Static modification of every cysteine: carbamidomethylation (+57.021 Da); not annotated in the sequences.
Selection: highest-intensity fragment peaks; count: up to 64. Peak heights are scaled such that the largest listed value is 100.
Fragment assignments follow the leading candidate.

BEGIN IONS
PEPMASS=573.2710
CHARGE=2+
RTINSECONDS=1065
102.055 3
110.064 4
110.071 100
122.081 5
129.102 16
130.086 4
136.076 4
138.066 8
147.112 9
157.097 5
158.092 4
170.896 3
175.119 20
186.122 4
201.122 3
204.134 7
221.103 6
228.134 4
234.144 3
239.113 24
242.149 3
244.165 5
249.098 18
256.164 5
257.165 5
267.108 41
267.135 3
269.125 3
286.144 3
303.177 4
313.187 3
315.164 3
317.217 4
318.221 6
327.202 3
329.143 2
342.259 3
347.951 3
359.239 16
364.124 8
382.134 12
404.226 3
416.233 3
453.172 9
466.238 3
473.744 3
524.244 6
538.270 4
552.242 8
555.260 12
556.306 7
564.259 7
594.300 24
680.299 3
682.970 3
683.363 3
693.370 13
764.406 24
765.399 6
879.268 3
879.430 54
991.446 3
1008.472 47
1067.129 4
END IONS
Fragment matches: 175.12 is y1; 303.18 is y2; 466.24 is y3; 594.30 is y5; 693.37 is y6; 764.41 is y7; 879.43 is y8; 1008.47 is y9; 267.11 is b2; 382.13 is b3; 453.17 is b4; 552.24 is b5; 680.30 is b7; 158.09 is y1-NH3; 991.45 is y9-NH3; 249.10 is b2-H2O; 364.12 is b3-H2O; 239.11 is a2; 524.24 is a5; 564.26 is precursor-H2O^2; 129.10 is int. VG-CO; 157.10 is int. VG; 228.13 is int. AVG; 102.06 is immonium E; 110.07 is immonium H; 136.08 is immonium Y
First choice: HEDAVGAYQR
Estimated probability: 99%
Other candidates: none
Molecular formula: C48H72N16O17
Monoisotopic mass: 1144.5261 Da
Precursor error: +1.1 ppm
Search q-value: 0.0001
From protein: STI1 domain-containing protein (AXG93_2953s1090, A0A176WLB3)
Measured neutral mass: 1144.527 Da

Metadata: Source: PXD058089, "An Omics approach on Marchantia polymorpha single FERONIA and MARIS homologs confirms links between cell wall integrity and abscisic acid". The sample under study is from Marchantia polymorpha. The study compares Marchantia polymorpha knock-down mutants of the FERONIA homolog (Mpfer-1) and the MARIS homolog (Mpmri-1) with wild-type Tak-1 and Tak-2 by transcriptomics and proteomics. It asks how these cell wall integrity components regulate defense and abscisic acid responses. Recorded for this sample: run type: fraction series; material: thallus with rhizoids; pooled conditions: Tak-1, Tak-2, Mpfer-1, Mpmri-1; extract: strong cation exchange fractionation; fraction: SCX fraction 6. The protease used was trypsin. The instrument in this experiment was Q Exactive Plus; ions were fragmented by HCD.